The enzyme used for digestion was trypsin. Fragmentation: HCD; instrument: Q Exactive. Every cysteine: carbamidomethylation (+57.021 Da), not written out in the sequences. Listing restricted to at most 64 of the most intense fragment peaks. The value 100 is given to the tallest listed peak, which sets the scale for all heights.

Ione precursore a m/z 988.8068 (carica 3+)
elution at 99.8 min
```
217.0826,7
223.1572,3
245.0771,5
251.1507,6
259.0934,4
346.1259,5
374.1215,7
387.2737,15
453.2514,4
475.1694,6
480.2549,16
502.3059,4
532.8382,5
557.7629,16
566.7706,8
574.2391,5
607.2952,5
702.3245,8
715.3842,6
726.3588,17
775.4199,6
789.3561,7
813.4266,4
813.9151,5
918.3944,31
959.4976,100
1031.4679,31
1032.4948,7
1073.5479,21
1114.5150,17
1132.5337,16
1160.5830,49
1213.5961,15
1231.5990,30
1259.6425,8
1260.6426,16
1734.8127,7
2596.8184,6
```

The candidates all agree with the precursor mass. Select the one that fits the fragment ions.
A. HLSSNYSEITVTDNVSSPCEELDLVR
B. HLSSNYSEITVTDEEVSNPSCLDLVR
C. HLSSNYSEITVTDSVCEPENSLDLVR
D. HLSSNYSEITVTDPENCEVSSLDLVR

Answer: B

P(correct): 0.99
Peak annotations: 217.0826 -> internal SE; 223.1572 -> a2; 245.0771 -> internal DE; 251.1507 -> b2; 259.0934 -> internal EE; 346.1259 -> internal TDE; 374.1215 -> internal DEE; 387.2737 -> y3; 475.1694 -> internal TDEE; 480.2549 -> y8++; 502.3059 -> y4; 557.7629 -> b10-H2O++; 566.7706 -> b10++; 607.2952 -> b11-H2O++; 702.3245 -> b6; 775.4199 -> y6; 789.3561 -> b7; 918.3944 -> b8; 959.4976 -> y8; 1031.4679 -> b9; 1073.5479 -> y9; 1114.5150 -> b10-H2O; 1132.5337 -> b10; 1160.5830 -> y10; 1213.5961 -> y21++; 1231.5990 -> b11; 1259.6425 -> y11